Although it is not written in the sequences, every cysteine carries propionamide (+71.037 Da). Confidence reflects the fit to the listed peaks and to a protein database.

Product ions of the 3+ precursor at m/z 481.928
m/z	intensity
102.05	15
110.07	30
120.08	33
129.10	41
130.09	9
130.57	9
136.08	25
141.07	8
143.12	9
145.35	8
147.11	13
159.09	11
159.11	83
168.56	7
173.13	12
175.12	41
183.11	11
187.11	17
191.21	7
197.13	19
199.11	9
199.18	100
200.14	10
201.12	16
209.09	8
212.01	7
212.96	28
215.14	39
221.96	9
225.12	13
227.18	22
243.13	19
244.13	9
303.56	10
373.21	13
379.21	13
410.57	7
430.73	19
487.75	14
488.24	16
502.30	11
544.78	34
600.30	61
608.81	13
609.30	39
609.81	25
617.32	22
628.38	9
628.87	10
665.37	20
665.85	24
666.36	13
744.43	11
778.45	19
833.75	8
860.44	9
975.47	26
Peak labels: 175.12 = y1 +R | 502.30 = y4 +Q(deam)VV | 617.32 = y5 +D | 373.21 = y6 2+ +K | 860.44 = y7 +D | 430.73 = y7 2+ | 975.47 = y8 +D | 488.24 = y8 2+ | 544.78 = y9 2+ +L | 665.85 = y11 2+ +IE | 227.18 = b2 +II | 600.30 = y5-NH3 | 199.18 = a2 | 102.05 = imm E
Ranking:
- IIELDDKDQ(deam)VVR: good, 95%
Calculated mass: 1442.7617 Da | Source protein: gamma-butyrobetaine dioxygenase (BBOX1, F1N4U6) | Precursor neutral mass: 1442.762 Da | Residues whose order the peaks leave open: Q9-V11

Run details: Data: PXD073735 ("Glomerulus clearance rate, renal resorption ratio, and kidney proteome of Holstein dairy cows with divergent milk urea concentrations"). Sample species: Bos taurus. The sample: strain: German Holstein; material: kidney cortex and medulla; medium: total mixed ration, 15% crude protein. The proteins had been digested by trypsin. Acquired on Q Exactive HF.